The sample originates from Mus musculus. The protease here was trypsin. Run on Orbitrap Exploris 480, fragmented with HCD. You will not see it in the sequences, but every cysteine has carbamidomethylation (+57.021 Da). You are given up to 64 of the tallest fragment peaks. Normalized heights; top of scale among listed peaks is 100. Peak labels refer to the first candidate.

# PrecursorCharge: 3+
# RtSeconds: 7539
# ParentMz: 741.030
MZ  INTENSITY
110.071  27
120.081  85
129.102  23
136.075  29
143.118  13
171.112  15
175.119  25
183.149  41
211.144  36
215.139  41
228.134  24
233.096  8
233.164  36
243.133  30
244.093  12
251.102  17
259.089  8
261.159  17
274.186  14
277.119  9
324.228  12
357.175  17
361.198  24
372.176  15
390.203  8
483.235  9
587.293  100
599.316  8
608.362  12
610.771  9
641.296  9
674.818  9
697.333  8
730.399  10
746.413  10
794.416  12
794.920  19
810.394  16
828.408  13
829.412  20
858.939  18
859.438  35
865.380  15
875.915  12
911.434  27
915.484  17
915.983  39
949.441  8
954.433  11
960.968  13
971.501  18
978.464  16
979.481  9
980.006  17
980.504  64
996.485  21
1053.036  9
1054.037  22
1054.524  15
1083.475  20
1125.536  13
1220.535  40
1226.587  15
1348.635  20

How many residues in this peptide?
Peptide length = 17 residues.

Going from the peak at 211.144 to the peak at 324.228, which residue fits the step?
They sit 113.084 apart, and that matches leucine or isoleucine (L/I) (residue mass 113.084).

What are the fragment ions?
110.07 is imm H; 120.08 is imm F; 136.08 is imm Y; 175.12 is y1; 183.15 is a2; 211.14 is b2; 324.23 is b3; 361.20 is y2; 587.29 is y4; 865.38 is y6; 949.44 is y14^2+; 978.46 is y7; 1125.54 is y8; 1226.59 is y9

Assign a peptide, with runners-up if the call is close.
IPLLCNFHTFLYDPEWR - 90%

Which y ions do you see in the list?
y1, y2, y4, y6, y7, y8, y9 and y14.

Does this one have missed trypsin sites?
No.

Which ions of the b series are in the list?
b2 and b3.